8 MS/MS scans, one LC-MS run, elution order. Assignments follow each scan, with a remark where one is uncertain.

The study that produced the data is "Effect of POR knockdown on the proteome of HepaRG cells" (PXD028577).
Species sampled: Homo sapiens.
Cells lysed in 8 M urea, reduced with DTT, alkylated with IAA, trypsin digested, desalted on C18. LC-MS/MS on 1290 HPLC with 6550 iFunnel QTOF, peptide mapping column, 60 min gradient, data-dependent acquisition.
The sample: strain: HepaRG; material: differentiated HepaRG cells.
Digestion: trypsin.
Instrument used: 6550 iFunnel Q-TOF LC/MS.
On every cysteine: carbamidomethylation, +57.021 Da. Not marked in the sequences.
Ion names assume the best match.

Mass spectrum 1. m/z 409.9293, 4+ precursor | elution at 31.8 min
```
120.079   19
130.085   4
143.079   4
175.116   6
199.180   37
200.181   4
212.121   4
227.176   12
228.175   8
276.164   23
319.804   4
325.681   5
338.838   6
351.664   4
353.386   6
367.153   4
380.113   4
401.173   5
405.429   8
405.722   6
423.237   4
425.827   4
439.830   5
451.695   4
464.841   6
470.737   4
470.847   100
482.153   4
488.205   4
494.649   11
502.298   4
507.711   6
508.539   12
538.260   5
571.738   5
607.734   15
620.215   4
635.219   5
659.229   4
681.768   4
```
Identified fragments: nothing assigned
Assignment: no reliable match

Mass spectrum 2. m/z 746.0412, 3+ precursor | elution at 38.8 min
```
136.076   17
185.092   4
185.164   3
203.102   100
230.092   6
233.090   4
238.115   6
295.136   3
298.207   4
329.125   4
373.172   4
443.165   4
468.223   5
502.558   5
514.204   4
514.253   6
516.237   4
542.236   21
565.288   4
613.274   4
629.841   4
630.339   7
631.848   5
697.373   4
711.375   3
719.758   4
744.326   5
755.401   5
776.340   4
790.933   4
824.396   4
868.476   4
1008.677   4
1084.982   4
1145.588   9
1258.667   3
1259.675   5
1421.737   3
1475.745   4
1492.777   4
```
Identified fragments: 203.102 [y2], 744.326 [y8], 755.401 [b8], 868.476 [b9], 1145.588 [b11], 1258.667 [b12], 1421.737 [b13], 1492.777 [b14], 185.092 [y2-H2O], 1475.745 [b14-NH3], 185.164 [a2], 329.125 [int(APC)], 443.165 [int(PCAGG)], 542.236 [int(PCAGGV)], 136.076 [immonium Y], 1259.675 [b12 iso1]
Assignment: IVGNSGLNIYNLYAPCAGGVPS
Chance of being right: 0.90
Could also be: none close
Modifications: only the fixed ones
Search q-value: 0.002
Protein: Lysosomal protective protein (CTSA, P10619)
Location: 266-287

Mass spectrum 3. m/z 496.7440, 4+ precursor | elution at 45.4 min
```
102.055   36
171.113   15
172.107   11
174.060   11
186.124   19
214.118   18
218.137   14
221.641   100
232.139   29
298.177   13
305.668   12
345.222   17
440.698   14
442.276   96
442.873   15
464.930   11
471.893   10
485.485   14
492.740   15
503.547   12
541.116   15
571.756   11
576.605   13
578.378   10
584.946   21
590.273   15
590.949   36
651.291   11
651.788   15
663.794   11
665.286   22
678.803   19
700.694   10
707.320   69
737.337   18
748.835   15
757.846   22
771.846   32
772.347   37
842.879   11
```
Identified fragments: 232.139 [y2], 345.222 [y3], 442.276 [y4], 221.641 [y4 2+], 440.698 [y8 2+], 590.273 [y11 2+], 663.794 [y12 2+], 737.337 [y13 2+], 214.118 [b2], 305.668 [y6-H2O 2+], 186.124 [a2], 298.177 [int(PTV)], 102.055 [immonium E]
Assignment: VNPTVFFDIAVDGEPLGR plus a calcium ion in place of two protons (+37.947 Da), site not determined
Chance of being right: 0.40
Could also be: none close

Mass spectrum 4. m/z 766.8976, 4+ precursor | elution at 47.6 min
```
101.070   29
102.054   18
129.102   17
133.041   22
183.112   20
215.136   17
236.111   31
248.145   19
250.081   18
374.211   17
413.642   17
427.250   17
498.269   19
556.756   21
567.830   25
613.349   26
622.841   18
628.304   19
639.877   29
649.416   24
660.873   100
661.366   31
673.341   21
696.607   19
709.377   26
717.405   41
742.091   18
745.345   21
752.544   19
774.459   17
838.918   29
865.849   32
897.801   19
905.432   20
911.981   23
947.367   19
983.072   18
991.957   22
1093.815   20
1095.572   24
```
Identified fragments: 660.873 [y11 2+], 717.405 [y12 2+], 102.054 [immonium E]
Assignment: DGNASGTTLLEALDCILPPTRPTDK(+43.01)PLR
Chance of being right: 0.30
Could also be: none close

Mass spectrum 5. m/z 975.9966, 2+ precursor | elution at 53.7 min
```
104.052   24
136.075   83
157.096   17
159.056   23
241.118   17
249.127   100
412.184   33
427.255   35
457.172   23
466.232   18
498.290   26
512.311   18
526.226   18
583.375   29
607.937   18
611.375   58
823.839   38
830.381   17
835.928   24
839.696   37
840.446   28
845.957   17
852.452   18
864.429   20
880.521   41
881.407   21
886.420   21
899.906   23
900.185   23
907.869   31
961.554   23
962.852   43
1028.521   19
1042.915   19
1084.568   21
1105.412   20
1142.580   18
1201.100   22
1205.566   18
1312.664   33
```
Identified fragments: 249.127 [y2], 412.184 [y3], 526.226 [y4], 427.255 [b4], 498.290 [b5], 611.375 [b6], 840.446 [b8], 1084.568 [b10], 1312.664 [b12], 104.052 [immonium M], 136.075 [immonium Y]
Assignment: VDIVAINDPFIDLNYMV
Chance of being right: 0.99
Could also be: none close
Modifications: none
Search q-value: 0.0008
Protein: Glyceraldehyde-3-phosphate dehydrogenase (GAPDH, P04406)
Location: 28-44

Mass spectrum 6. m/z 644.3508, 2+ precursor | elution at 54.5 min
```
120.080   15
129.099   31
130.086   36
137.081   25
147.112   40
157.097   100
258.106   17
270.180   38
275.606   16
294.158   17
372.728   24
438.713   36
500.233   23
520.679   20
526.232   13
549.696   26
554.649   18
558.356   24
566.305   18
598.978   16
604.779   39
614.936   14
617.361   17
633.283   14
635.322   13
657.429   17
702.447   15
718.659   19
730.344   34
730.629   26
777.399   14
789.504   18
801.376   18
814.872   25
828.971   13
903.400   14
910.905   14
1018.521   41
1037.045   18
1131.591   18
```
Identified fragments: 147.112 [y1], 558.356 [y5], 657.429 [y6], 1018.521 [y9], 1131.591 [y10], 566.305 [y10 2+], 157.097 [b1], 270.180 [b2], 500.233 [b4], 730.344 [b6], 801.376 [b7], 130.086 [y1-NH3]
Assignment: (+43.01)-LIDDMVAQVLK
Chance of being right: 0.80
Could also be: none close

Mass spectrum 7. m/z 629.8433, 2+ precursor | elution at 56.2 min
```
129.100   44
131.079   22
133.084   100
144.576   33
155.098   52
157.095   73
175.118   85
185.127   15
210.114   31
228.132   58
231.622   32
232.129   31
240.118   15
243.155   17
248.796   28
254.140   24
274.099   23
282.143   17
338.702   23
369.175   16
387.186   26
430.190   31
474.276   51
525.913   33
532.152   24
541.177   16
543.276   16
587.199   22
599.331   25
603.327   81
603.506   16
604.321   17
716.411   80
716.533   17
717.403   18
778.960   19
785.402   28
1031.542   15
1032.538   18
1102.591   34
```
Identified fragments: 175.118 [y1], 474.276 [y3], 603.327 [y4], 716.411 [y5], 1031.542 [y8], 1102.591 [y9], 157.095 [b1], 228.132 [b2], 430.190 [b4], 543.276 [b5], 785.402 [b7], 129.100 [a1], 274.099 [int(ASD)], 387.186 [int(ASDL)], 1032.538 [y8 iso1]
Assignment: (+43.01)-LASDLLEWIR
Chance of being right: 0.90
Could also be: none close
Modifications: carbamylation on the N-terminus
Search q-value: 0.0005

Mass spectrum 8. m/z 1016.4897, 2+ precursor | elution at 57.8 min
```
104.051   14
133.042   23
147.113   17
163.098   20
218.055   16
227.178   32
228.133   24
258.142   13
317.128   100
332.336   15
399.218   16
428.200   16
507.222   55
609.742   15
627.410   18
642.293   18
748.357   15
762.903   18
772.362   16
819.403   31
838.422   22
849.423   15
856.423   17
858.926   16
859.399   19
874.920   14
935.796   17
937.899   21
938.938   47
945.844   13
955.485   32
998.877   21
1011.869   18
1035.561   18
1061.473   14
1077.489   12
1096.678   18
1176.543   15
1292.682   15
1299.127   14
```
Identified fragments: 147.113 [y1], 507.222 [y4], 748.357 [y6], 819.403 [y7], 1077.489 [y9], 1176.543 [y10], 317.128 [b2], 642.293 [b5], 856.423 [b7], 955.485 [b8], 258.142 [y2-H2O], 849.423 [y15-H2O 2+], 838.422 [b7-H2O], 133.042 [immonium C(cam)]
Assignment: (+43.01)-ICPVETLVEEAIQCAEK
Chance of being right: 0.90
Could also be: none close
Modifications: carbamylation on the N-terminus
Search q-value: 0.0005
Protein: Enoyl-CoA hydratase, mitochondrial (ECHS1, P30084)
Location: 212-228